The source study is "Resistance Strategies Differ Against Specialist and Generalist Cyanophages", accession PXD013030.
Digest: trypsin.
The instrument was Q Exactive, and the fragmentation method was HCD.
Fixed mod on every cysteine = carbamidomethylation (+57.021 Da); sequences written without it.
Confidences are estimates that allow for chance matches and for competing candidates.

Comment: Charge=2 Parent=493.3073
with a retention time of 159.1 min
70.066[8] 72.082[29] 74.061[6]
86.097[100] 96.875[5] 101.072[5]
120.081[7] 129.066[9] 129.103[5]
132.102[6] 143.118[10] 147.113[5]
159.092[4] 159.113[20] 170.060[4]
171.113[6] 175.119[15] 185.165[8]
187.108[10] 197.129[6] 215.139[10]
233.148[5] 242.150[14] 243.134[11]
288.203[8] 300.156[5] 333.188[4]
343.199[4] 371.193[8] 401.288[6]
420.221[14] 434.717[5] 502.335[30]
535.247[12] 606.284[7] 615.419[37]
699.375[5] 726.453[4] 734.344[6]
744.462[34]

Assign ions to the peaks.
175.12 is y1, 288.20 is y2, 401.29 is y3, 502.34 is y4, 615.42 is y5, 744.46 is y6, 129.07 is b2, 242.15 is b3, 371.19 is b4, 726.45 is y6-H2O, 101.07 is a2, 343.20 is a4, 143.12 is int. GL-CO, 171.11 is int. GL, 197.13 is int. IT-H2O, 215.14 is int. IT, 243.13 is int. LE, 300.16 is int. GLE, 74.06 is T immonium, 86.10 is L/I immonium

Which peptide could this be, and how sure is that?
AGLEITLIR
Conf.: 99%

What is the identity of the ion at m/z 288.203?
The peak at m/z 288.203 is assigned to y2, which represents the last 2 residues (IR), charge 1+.

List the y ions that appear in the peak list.
y1, y2, y3, y4, y5 and y6.